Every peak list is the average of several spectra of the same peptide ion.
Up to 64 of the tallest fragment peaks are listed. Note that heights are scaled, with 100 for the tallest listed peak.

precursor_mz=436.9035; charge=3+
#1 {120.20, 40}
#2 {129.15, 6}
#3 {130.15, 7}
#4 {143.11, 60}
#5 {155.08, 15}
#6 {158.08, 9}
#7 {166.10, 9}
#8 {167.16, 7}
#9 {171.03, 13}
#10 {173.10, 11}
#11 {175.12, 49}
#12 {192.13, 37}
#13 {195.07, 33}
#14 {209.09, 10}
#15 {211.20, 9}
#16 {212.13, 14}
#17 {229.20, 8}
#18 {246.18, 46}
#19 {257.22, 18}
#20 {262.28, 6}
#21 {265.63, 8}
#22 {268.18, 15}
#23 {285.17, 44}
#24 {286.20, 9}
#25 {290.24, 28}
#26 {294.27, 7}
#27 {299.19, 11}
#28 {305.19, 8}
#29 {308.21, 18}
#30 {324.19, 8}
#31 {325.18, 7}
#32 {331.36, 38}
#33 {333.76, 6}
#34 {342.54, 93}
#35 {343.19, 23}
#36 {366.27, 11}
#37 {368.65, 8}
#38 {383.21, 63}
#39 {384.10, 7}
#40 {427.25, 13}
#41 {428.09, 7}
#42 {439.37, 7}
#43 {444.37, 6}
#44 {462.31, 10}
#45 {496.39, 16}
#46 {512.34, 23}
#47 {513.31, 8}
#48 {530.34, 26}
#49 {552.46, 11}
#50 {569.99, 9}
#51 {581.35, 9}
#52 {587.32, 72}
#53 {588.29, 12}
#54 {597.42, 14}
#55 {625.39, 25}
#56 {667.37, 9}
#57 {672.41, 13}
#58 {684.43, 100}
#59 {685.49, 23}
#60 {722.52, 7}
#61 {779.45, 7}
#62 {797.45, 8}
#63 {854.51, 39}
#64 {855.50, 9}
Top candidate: GLFHGLPGFHAR (99%)
Elemental formula: C62H89N19O13 | Bond coverage: 10 of 11
Annotation: {"120.20": "F immonium", "143.11": "a2", "171.03": "b2", "175.12": "y1", "192.13": "y3(2+)", "229.20": "y2-NH3 or y6(3+)", "246.18": "y2", "290.24": "a3", "294.27": "y5(2+)", "331.36": "y9(3+)", "333.76": "y6-H2O(2+)", "342.54": "y6(2+)", "366.27": "y3-NH3", "383.21": "y3", "384.10": "y3 iso1", "427.25": "a4", "496.39": "y9(2+)", "512.34": "b5", "530.34": "y4", "569.99": "y10(2+)", "587.32": "y5", "588.29": "y5 iso1", "625.39": "b6", "667.37": "y6-NH3", "684.43": "y6", "685.49": "y6 iso1", "722.52": "b7", "779.45": "b8", "797.45": "y7", "854.51": "y8", "855.50": "y8 iso1"}

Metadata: Species of origin: Zea mays. The peptide ions were fragmented by HCD. MS2 resolution: low (0.5 m/z tolerance).